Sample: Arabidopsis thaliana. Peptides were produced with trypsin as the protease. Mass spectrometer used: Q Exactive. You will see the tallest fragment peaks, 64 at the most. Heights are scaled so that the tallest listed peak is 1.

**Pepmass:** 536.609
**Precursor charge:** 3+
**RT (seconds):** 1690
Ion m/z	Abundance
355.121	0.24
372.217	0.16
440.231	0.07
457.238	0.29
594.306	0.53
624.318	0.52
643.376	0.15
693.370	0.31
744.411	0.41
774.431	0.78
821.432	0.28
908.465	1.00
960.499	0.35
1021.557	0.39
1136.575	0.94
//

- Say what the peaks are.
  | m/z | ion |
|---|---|
| 457.238 | y3 |
| 594.306 | y4 |
| 693.370 | y5 |
| 821.432 | y6 |
| 908.465 | y7 |
| 1021.557 | y8 |
| 1136.575 | y9 |
| 624.318 | y10-NH3++ |

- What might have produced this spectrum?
  ITEQDLSQVHYFK (99%)